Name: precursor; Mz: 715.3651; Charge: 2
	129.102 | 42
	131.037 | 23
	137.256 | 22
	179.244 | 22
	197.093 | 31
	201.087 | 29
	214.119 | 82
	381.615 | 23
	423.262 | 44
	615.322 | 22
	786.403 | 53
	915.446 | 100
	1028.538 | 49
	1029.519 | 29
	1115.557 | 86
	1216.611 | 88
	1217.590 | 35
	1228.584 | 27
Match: VNTSIEAYEYIK [0.99]
Modifications: none | Theoretical neutral mass: 1428.7137 Da | Share of listed intensity explained: 75% | Backbone bonds with an ion: 6 of 11 | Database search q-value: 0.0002 | Source protein: ATPase (CPZ25_004460, A0A4V1GLQ5) | Protein positions: 135-146 | Precursor neutral mass: 1428.716 Da | Residues the ladder does not order: V1-N2, A7-E9, Y10-K12
Assignments:
y7: 915.446
y10: 1216.611
y9: 1115.557
b2: 214.119
y6: 786.403
y8: 1028.538
y3: 423.262
y1-H2O: 129.102
b2-NH3: 197.093
EA internal: 201.087

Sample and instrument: This sample is of Eubacterium maltosivorans origin. Recorded for this sample: material: cells; medium: basal medium with 2.5 g/L peptone and 2.5 g/L yeast extract; time: late exponential phase. Proteins were digested with trypsin. MS2 spectra: HCD, acquired on Orbitrap Exploris 480.